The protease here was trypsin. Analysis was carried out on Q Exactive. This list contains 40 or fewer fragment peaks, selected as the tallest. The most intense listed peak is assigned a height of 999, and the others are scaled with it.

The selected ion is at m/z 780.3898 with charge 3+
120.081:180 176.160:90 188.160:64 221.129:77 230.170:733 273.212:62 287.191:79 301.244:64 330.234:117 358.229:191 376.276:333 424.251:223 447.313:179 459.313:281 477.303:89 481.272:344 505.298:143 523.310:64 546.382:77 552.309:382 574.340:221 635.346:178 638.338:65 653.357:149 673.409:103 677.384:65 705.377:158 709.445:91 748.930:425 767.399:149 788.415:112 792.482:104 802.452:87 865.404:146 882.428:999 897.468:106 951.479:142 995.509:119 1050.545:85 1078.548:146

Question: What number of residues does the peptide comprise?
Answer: Peptide length = 17 residues.

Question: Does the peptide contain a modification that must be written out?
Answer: Yes. The peptide carries the following: a TMT 6/10/11-plex tag on the N-terminus, oxidation on M16 and a TMT 6/10/11-plex tag on K17.

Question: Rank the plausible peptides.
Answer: [+229.1629]-GHGATNDLTFTEEVDM[+15.9949]K[+229.1629]
ID confidence: 0.99

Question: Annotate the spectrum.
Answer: 376.276 = y1; 523.310 = y2; 638.338 = y3; 287.191 = b1; 424.251 = b2; 481.272 = b3; 552.309 = b4; 653.357 = b5; 767.399 = b6; 882.428 = b7; 995.509 = b8; 459.313 = y2-CH4SO; 505.298 = y2-H2O; 574.340 = y3-CH4SO; 673.409 = y4-CH4SO; 802.452 = y5-CH4SO; 635.346 = b5-H2O; 865.404 = b7-NH3; 1078.548 = b9-H2O; 120.081 = immonium F; 230.170 = tag ion

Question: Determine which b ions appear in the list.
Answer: b1, b2, b3, b4, b5, b6, b7 and b8.

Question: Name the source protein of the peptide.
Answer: Inter-alpha-trypsin inhibitor heavy chain H3 (ITIH3, Q06033), residues 521 to 537.